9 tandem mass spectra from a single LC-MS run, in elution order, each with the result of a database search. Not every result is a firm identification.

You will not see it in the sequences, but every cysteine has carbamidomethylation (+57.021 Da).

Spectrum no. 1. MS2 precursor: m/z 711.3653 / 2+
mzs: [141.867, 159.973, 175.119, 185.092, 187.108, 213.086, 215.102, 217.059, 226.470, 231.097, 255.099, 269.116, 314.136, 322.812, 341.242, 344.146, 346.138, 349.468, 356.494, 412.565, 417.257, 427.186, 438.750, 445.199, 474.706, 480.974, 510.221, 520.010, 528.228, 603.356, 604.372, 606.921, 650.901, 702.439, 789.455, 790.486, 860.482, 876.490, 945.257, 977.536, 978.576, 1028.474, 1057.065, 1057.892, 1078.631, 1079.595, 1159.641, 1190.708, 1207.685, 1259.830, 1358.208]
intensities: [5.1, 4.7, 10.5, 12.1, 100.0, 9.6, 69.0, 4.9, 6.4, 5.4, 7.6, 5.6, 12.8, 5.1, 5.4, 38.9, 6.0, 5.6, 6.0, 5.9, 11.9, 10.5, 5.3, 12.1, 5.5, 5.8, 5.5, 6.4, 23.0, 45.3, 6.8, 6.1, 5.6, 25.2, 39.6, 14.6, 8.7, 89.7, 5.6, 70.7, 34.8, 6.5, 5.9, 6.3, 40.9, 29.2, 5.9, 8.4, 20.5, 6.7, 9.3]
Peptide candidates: {"DVETTSSVSVK(gg)R": 0.99}
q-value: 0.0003 | Protein: BRCA1-A complex subunit RAP80 (UIMC1, Q96RL1) | Protein's organism: Homo sapiens
Peak assignments:
175.119,y1
187.108,a2
213.086,internal ET-H2O
215.102,b2
231.097,internal ET
344.146,b3
417.257,y2
427.186,b4-H2O
438.750,y7^2
445.199,b4
528.228,b5-H2O
603.356,y4
789.455,y6
876.490,y7
977.536,y8

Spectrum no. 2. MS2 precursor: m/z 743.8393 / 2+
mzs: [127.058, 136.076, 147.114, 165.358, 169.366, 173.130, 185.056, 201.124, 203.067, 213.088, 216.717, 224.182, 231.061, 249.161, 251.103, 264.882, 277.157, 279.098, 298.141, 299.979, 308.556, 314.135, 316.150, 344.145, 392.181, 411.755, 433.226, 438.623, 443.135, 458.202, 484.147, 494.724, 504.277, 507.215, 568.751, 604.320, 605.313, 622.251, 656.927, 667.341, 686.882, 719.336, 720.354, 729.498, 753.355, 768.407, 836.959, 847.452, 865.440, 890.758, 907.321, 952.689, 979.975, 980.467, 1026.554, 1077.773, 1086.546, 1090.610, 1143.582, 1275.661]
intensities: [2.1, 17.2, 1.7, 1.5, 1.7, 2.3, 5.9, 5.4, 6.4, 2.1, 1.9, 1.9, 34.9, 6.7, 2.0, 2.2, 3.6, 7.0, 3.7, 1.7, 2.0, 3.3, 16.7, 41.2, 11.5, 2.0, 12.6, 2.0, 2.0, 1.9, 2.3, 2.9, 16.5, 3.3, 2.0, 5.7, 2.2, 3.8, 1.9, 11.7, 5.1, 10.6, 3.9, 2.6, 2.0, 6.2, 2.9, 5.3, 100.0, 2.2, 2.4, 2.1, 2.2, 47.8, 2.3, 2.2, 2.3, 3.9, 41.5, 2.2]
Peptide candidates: {"DDIYDPTYK(gg)DK": 0.85, "DDIYDPTYKDK(gg)": 0.10}
The doubt is over which residue is modified.
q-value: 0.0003 | Protein: Stearoyl-CoA desaturase (SCD, O00767) | Protein's organism: Homo sapiens
Peak assignments (top candidate):
136.076,imm(Y)
147.114,y1
203.067,a2
213.088,internal DP
231.061,b2
249.161,internal IY-CO
251.103,internal YD-CO
277.157,internal IY
279.098,internal YD
314.135,internal DPT
316.150,a3
344.145,b3
392.181,internal DIY
433.226,y6^2
504.277,y3
507.215,b4
667.341,y4
719.336,internal PTYK(gg)D
865.440,y6
980.467,y7

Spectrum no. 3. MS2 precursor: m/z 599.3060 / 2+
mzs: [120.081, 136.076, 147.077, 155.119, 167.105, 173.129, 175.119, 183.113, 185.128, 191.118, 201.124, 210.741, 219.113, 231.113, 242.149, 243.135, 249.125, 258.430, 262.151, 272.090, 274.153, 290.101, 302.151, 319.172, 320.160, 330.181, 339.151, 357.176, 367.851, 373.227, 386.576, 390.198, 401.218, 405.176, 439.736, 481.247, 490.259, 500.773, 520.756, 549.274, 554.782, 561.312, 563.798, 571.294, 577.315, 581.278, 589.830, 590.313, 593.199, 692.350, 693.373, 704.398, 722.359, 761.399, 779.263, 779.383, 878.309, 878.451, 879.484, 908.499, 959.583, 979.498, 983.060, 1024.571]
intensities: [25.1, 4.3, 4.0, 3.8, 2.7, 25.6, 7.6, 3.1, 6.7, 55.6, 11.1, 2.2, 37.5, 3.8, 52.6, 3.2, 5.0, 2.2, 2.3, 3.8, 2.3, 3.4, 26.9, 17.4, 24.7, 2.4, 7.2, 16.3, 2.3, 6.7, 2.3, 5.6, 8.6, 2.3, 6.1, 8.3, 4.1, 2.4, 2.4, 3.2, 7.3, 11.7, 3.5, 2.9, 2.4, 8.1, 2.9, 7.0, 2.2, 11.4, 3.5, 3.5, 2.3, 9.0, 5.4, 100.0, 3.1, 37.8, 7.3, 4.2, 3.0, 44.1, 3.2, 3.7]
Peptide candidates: {"AFTVSMK(gg)GSR": 0.99}
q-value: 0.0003 | Protein: NPC intracellular cholesterol transporter 1 (NPC1, O15118) | Protein's organism: Homo sapiens
Peak assignments:
120.081,imm(F)
173.129,internal TV-CO
175.119,y1
183.113,internal TV-H2O
191.118,a2
201.124,internal TV
219.113,b2
231.113,internal FT-H2O
249.125,internal FT
262.151,y2
302.151,b3-H2O
319.172,y3
320.160,b3
390.198,y6^2
401.218,b4-H2O
481.247,y8-H2O^2
554.782,y9-H2O^2
561.312,y4
692.350,y5
779.383,y6
878.451,y7
979.498,y8

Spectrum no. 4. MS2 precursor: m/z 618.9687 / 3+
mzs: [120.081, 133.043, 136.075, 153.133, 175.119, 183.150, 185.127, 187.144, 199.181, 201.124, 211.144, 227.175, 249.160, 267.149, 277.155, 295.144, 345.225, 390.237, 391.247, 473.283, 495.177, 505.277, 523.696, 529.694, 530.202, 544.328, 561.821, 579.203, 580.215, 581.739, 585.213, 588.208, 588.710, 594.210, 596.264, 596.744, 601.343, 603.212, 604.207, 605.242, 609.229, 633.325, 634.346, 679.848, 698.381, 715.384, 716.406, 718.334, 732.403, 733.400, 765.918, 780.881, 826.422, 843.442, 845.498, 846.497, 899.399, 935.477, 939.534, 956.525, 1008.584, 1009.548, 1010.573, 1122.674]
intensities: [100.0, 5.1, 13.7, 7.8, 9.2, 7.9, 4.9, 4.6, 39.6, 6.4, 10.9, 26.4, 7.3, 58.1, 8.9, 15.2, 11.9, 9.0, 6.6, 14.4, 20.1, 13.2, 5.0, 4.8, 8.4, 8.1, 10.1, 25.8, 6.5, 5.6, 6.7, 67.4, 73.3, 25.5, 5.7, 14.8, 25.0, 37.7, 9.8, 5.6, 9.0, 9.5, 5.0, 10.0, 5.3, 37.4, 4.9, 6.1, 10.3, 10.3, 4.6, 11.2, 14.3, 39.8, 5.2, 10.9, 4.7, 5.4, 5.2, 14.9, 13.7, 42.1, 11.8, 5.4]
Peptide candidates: {"FFSDCK(gg)IQNGAQGIR": 0.99}
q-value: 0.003 | Protein: Heterogeneous nuclear ribonucleoprotein H (HNRNPH1, P31943) | Protein's organism: Homo sapiens
Peak assignments:
120.081,imm(F)
133.043,imm(C(cam))
175.119,y1
267.149,a2
295.144,b2
345.225,y3
473.283,y4
601.343,y6
605.242,internal SDCK(gg)
679.848,y11^2
715.384,y7
780.881,y13^2
826.422,y8-NH3
843.442,y8
956.525,y9

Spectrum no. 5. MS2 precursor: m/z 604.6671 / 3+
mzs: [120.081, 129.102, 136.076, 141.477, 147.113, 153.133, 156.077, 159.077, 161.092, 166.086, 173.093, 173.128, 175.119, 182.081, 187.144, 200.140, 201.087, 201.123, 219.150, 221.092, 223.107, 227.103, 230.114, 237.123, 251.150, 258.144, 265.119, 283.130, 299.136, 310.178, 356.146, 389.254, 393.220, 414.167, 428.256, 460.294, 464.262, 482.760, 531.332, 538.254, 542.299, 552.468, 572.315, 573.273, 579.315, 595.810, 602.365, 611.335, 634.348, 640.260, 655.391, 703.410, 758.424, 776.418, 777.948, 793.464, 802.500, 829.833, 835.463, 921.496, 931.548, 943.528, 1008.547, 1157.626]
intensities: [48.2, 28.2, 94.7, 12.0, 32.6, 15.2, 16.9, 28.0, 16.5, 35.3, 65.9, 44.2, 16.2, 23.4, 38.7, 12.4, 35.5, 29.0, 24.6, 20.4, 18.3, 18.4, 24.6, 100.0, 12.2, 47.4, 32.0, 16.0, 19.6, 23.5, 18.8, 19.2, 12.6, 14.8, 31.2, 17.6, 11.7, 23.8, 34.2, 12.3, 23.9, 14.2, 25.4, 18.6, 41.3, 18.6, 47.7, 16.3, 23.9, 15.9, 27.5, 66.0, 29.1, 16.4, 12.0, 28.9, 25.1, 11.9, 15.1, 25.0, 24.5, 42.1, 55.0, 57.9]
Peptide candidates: {"TGVIGVQPEEVTAAAK(gg)K": 0.99}
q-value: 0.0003 | Protein: Deubiquitinating protein VCPIP1 (VCPIP1, Q96JH7) | Protein's organism: Homo sapiens
Peak assignments:
129.102,y1-H2O
147.113,y1
159.077,b2
258.144,b3
356.146,internal PEE
389.254,y2
393.220,y7-NH3^2
428.256,b5
460.294,y3
531.332,y4
579.315,y10^2
602.365,y5
634.348,y11-H2O^2
655.391,b7
703.410,y6
777.948,y14^2
802.500,y7
931.548,y8
1157.626,y10

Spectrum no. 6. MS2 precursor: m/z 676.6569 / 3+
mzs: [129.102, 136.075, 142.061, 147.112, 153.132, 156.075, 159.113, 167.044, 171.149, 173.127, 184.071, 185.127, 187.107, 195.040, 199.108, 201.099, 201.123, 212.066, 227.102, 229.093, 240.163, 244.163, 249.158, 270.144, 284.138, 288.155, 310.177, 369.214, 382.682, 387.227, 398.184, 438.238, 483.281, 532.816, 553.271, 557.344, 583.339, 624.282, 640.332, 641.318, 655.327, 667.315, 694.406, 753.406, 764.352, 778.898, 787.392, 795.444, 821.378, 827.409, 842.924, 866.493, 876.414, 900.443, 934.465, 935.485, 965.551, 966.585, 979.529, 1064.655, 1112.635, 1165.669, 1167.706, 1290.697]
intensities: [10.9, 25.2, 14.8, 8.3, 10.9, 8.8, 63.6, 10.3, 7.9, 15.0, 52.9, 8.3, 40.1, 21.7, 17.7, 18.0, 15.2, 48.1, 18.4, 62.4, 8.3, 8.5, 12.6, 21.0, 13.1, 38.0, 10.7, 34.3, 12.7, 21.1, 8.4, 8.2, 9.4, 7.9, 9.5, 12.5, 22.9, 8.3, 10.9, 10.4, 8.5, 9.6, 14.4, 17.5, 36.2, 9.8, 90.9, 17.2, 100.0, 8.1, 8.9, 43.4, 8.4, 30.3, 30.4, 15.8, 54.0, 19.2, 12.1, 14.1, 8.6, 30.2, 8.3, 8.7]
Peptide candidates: {"NNPEPWNK(gg)LGPNDQYK": 0.99}
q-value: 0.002 | Protein: Cytochrome c oxidase subunit NDUFA4 (NDUFA4, O00483) | Protein's organism: Homo sapiens
Peak assignments:
129.102,y1-H2O
136.075,imm(Y)
147.112,y1
201.099,a2
212.066,b2-NH3
229.093,b2
310.177,y2
382.682,y6^2
398.184,internal PWN
438.238,y3
553.271,y4
624.282,internal PEPWN
667.315,y5
753.406,internal PWNK(gg)L
764.352,y6
787.392,y12^2
821.378,y7
842.924,y13-H2O^2
900.443,y14^2
934.465,y8

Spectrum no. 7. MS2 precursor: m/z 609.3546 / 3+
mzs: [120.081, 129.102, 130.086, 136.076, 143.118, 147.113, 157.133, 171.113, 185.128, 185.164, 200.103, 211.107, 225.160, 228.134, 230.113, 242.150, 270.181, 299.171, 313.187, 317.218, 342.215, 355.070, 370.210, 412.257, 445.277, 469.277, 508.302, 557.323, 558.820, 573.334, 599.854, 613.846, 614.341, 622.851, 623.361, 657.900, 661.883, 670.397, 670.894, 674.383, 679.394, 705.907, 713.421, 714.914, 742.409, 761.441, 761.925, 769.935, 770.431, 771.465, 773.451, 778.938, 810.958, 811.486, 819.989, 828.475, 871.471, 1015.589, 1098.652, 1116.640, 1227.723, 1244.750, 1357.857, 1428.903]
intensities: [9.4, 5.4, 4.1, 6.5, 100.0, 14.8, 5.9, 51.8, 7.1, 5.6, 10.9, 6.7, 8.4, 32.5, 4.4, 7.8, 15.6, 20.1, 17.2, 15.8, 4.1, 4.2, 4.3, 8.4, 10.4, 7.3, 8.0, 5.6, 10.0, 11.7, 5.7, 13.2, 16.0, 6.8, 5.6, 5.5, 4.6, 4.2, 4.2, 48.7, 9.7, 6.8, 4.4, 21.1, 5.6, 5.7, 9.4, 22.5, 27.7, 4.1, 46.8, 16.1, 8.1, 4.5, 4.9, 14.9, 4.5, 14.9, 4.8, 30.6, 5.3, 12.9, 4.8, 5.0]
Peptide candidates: {"GLVQALQTK(gg)VTQQGLK": 0.99}
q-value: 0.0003 | Protein: Fatty acid synthase (FASN, P49327) | Protein's organism: Homo sapiens
Peak assignments:
129.102,y1-H2O
130.086,y1-NH3
143.118,a2
147.113,y1
157.133,internal AL-CO
171.113,b2
185.128,internal AL
200.103,internal QA
228.134,internal VQ
230.113,internal QT
242.150,internal LQ
270.181,b3
299.171,internal VQA
313.187,internal QAL
317.218,y3
342.215,internal K(gg)V
412.257,internal LVQA
445.277,y4
469.277,b5
508.302,y8^2
558.820,y9^2
573.334,y5
613.846,y10-H2O^2
614.341,y10-NH3^2
622.851,y10^2
623.361,y10^2 iso1
674.383,y6
679.394,y11^2
705.907,y12-H2O^2
714.914,y12^2
769.935,y13-H2O^2
770.431,y13-NH3^2
773.451,y7
778.938,y13^2
828.475,y14^2
1015.589,y8
1116.640,y9

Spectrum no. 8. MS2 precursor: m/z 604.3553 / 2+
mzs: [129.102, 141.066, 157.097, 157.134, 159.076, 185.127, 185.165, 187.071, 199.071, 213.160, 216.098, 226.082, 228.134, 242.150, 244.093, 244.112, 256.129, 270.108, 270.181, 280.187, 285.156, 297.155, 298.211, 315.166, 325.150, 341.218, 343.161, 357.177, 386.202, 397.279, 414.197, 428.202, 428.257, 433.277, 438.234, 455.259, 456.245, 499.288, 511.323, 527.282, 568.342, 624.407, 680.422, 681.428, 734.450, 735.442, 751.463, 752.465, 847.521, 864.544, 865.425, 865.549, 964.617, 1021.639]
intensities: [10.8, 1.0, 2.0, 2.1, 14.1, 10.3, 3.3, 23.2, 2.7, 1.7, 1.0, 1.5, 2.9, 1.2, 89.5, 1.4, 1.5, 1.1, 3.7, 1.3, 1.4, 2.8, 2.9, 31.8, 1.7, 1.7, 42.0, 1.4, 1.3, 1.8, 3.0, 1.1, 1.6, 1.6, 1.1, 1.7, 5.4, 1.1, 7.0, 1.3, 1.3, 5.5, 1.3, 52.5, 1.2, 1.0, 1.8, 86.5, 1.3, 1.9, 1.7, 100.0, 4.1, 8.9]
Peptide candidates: {"LEPPFPALVPK": 0.60, "SPARRGPGRPR with an M+1 precursor": 0.15}
Another sequence also explains some of the peaks.
Peak assignments (top candidate):
129.102,y1-H2O
624.407,y6

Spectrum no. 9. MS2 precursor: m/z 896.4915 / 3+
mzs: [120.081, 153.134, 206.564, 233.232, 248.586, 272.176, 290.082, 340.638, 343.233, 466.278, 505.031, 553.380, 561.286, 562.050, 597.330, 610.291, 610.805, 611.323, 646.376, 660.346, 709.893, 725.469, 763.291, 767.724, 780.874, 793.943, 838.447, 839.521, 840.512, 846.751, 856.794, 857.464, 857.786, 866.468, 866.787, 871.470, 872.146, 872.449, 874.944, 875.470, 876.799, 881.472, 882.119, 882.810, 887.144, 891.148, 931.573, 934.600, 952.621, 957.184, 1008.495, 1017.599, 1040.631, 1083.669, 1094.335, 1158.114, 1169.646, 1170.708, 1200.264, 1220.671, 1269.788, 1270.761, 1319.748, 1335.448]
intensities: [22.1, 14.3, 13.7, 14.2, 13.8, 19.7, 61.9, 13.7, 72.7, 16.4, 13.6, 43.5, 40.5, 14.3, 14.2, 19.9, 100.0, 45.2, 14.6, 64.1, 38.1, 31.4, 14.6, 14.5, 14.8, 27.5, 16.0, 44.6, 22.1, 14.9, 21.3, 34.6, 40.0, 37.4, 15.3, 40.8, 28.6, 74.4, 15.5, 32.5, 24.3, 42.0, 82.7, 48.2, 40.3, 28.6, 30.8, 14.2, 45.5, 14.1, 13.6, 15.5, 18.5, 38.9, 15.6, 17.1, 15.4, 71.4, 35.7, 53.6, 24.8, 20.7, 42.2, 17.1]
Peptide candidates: {"ECPPGRPDVLVVVVSMLNTAPLPVK": 0.90}
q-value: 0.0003 | Protein: ADP-ribosylation factor-binding protein GGA3 (GGA3, Q9NZ52) | Protein's organism: Homo sapiens
Peak assignments:
290.082,b2
340.638,b6-NH3^2
343.233,y3
553.380,y5
561.286,b10^2
610.805,b11^2
660.346,b12^2
709.893,b13^2
725.469,y7
793.943,b15-H2O^2
839.521,y8
840.512,y16^2
934.600,y9-H2O
952.621,y9
1008.495,b9
1083.669,y10
1170.708,y11
1220.671,b11
1269.788,y12
1270.761,y24-H2O^2
1319.748,b12

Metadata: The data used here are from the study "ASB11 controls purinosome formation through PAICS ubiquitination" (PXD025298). The biological source of the sample is Homo sapiens. Sample details: material: kidney cells; treatment: proteasome inhibitor MG132; dose: 1 mM; time: 16 hours; medium: SILAC DMEM with 10% dialyzed fetal bovine serum; extract: K-ε-GG ubiquitin remnant peptide enrichment; method: SILAC (heavy Arg10/Lys6 vs light), Orbitrap Elite; silac mix: ASB11 overexpression (heavy) vs empty vector (light). Protein digestion was performed with trypsin. Frag. method: HCD.